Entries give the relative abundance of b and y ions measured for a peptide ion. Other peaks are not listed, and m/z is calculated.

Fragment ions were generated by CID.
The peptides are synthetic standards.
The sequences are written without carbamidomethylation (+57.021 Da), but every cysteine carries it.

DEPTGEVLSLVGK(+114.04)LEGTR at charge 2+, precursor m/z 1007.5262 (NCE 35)
333.188/9 (y3)
462.231/11 (y4)
500.199/2 (b5)
575.315/25 (y5)
629.241/5 (b6)
643.875/1 (y11^2)
693.409/1 (y12^2)
728.310/9 (b7)
786.441/4 (y14^2)
817.453/18 (y6)
841.394/14 (b8)
874.474/100 (y7)
885.491/86 (y16^2)
920.470/4 (b17^2)
928.426/9 (b9)
950.013/28 (y17^2)
973.543/54 (y8)
1041.510/9 (b10)
1086.627/24 (y9)
1140.578/23 (b11)
1173.659/58 (y10)
1197.600/5 (b12)
1286.743/40 (y11)
1385.811/17 (y12)
1439.738/8 (b13)
1514.854/3 (y13)
1552.822/5 (b14)
1571.875/3 (y14)
1672.923/1 (y15)
1681.864/7 (b15)
1738.886/3 (b16)
1839.933/2 (b17)

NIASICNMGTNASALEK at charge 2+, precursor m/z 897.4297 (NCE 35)
276.155/5 (y2)
299.171/5 (b3)
386.203/5 (b4)
389.239/14 (y3)
460.277/15 (y4)
499.287/3 (b5)
547.309/25 (y5)
618.346/19 (y6)
648.290/6 (y12^2)
659.318/7 (b6)
704.832/2 (y13^2)
732.389/23 (y7)
748.348/11 (y14^2)
773.361/7 (b7)
783.866/54 (y15^2)
833.436/17 (y8)
840.408/6 (y16^2)
890.458/51 (y9)
904.402/5 (b8)
961.423/3 (b9)
1021.498/27 (y10)
1062.471/6 (b10)
1135.541/41 (y11)
1176.514/7 (b11)
1247.551/15 (b12)
1295.572/100 (y12)
1334.583/9 (b13)
1405.620/14 (b14)
1408.656/24 (y13)
1495.688/35 (y14)
1518.704/18 (b15)
1566.725/17 (y15)
1647.746/13 (b16)

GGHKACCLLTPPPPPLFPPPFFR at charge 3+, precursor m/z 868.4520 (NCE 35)
549.763/2 (b10^2)
566.309/1 (y4)
598.289/3 (b11^2)
607.840/3 (y10^2)
611.272/1 (b6)
646.816/3 (b12^2)
656.366/22 (y11^2)
695.342/4 (b13^2)
704.892/14 (y12^2)
743.868/3 (b14^2)
753.419/100 (y13^2)
760.414/6 (y6)
771.302/2 (b7)
792.395/4 (b15^2)
803.943/10 (y14^2)
848.937/16 (b16^2)
860.485/2 (y15^2)
884.387/1 (b8)
907.482/2 (y7)
922.471/9 (b17^2)
970.997/1 (b18^2)
997.042/1 (y17^2)
997.471/5 (b9)
1020.567/1 (y8)
1068.050/2 (b20^2)
1098.518/39 (b10)
1112.576/2 (y19^2)
1117.619/4 (y9)
1176.623/2 (y20^2)
1195.571/4 (b11)
1214.672/4 (y10)
1215.119/2 (b22^2)
1311.725/2 (y11)
1408.778/3 (y12)
1505.830/2 (y13)

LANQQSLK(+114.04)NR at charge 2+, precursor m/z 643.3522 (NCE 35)
289.162/27 (y2)
299.171/7 (b3)
427.230/18 (b4)
430.241/2 (y6^2)
494.270/4 (y7^2)
499.275/2 (b8^2)
531.300/56 (y3)
551.292/100 (y8^2)
555.289/47 (b5)
556.296/13 (b9^2)
586.810/51 (y9^2)
731.416/73 (y5)
755.405/12 (b7)
859.474/40 (y6)
987.533/12 (y7)
997.543/26 (b8)
1101.576/4 (y8)
1111.585/11 (b9)

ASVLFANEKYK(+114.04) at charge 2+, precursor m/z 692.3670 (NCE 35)
258.145/11 (b3)
261.156/35 (y1)
371.229/15 (b4)
424.219/33 (y2)
433.722/1 (y6^2)
507.256/7 (y7^2)
518.297/12 (b5)
552.314/50 (y3)
562.293/3 (b10^2)
563.798/23 (y8^2)
589.334/10 (b6)
613.332/10 (y9^2)
656.848/4 (y10^2)
681.357/17 (y4)
703.377/3 (b7)
795.400/71 (y5)
832.420/15 (b8)
866.437/100 (y6)
960.515/10 (b9)
1013.505/90 (y7)
1123.578/42 (b10)
1126.589/17 (y8)

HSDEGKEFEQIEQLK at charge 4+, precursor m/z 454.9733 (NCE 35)
147.113/2 (y1)
235.088/1 (b4^2)
259.153/3 (y4^2)
260.197/3 (y2)
315.695/13 (y5^2)
340.125/1 (b3)
353.817/11 (b9^3)
379.724/14 (y6^2)
388.255/10 (y3)
392.167/8 (b7^2)
396.504/51 (b10^3)
434.198/17 (b11^3)
444.245/3 (y7^2)
465.701/49 (b8^2)
477.213/5 (b12^3)
517.298/75 (y4)
519.899/3 (b13^3)
526.189/2 (b5)
530.223/79 (b9^2)
557.593/3 (b14^3)
560.609/2 (y14^3)
594.252/100 (b10^2)
630.382/42 (y5)
650.794/6 (b11^2)
715.315/1 (b12^2)
758.441/5 (y6)
779.344/6 (b13^2)

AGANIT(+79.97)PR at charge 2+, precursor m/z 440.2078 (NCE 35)
129.066/4 (b2)
175.119/4 (y1)
200.103/11 (b3)
272.172/76 (y2)
283.639/2 (y4^2)
314.146/21 (b4)
340.660/14 (y5^2)
376.179/46 (y6^2)
404.689/21 (y7^2)
427.230/41 (b5)
453.186/100 (y3)
566.270/40 (y4)
608.244/6 (b6)
680.313/39 (y5)
751.350/8 (y6)
808.371/2 (y7)

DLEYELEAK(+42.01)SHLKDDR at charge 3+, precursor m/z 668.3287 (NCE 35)
229.118/7 (b2)
290.146/12 (y2)
358.161/10 (b3)
392.209/1 (y6^2)
405.173/1 (y3)
435.725/8 (y7^2)
521.224/13 (b4)
533.268/1 (y4)
556.296/15 (y9^2)
567.272/1 (b9^2)
620.818/23 (y10^2)
646.352/9 (y5)
650.267/24 (b5)
677.360/15 (y11^2)
679.317/1 (b11^2)
735.859/2 (b12^2)
741.881/43 (y12^2)
763.351/4 (b6)
783.411/1 (y6)
799.907/5 (b13^2)
823.413/100 (y13^2)
857.420/28 (b14^2)
870.443/2 (y7)
887.934/78 (y14^2)
892.393/4 (b7)
914.934/7 (b15^2)
944.476/1 (y15^2)
963.431/3 (b8)

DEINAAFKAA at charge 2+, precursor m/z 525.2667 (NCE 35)
161.092/7 (y2)
245.077/18 (b2)
289.187/17 (y3)
358.161/9 (b3)
403.232/6 (y8^2)
436.255/18 (y4)
445.224/29 (b8^2)
467.753/9 (y9^2)
472.204/18 (b4)
480.743/100 (b9^2)
507.293/27 (y5)
543.241/12 (b5)
578.330/11 (y6)
614.278/14 (b6)
692.373/31 (y7)
761.346/32 (b7)
805.457/15 (y8)
889.441/30 (b8)
960.479/10 (b9)

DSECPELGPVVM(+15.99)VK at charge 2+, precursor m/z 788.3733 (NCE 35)
332.109/3 (b3)
393.217/11 (y3)
492.285/24 (y4)
542.807/8 (y10^2)
589.192/1 (b5)
622.823/40 (y11^2)
687.344/7 (y12^2)
688.406/25 (y6)
718.235/6 (b6)
730.860/4 (y13^2)
745.428/76 (y7)
831.319/31 (b7)
858.512/14 (y8)
888.340/13 (b8)
987.554/4 (y9)
1084.607/100 (y10)
1183.530/12 (b11)
1244.638/4 (y11)
1330.565/3 (b12)
1429.634/5 (b13)

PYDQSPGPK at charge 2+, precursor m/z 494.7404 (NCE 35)
244.166/4 (y2)
261.123/19 (b2)
301.187/2 (y3)
376.150/20 (b3)
398.240/15 (y4)
446.214/4 (y8^2)
485.272/34 (y5)
504.209/3 (b4)
591.241/5 (b5)
613.330/19 (y6)
688.294/1 (b6)
728.357/100 (y7)
745.315/3 (b7)
891.421/31 (y8)

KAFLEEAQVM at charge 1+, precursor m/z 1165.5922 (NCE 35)
460.292/1 (b4)
589.334/6 (b5)
718.377/10 (b6)
789.414/16 (b7)
917.473/33 (b8)
1016.541/100 (b9)

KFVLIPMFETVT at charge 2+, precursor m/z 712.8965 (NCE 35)
375.239/1 (b3)
488.323/8 (b4)
596.293/4 (y5)
601.407/100 (b5)
603.833/8 (b10^2)
653.367/26 (b11^2)
698.460/1 (b6)
824.386/64 (y7)
829.500/1 (b7)
937.470/3 (y8)
976.569/3 (b8)
1050.554/1 (y9)
1105.611/3 (b9)
1206.659/4 (b10)

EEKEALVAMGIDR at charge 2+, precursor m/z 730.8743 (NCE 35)
387.187/43 (b3)
460.251/36 (y4)
516.230/14 (b4)
591.292/43 (y5)
601.832/36 (y11^2)
662.329/100 (y6)
666.353/36 (y12^2)
700.351/14 (b6)
761.397/71 (y7)
799.420/14 (b7)
870.457/7 (b8)
874.482/43 (y8)
945.519/57 (y9)
1001.497/14 (b9)
1074.561/36 (y10)
1286.630/7 (b12)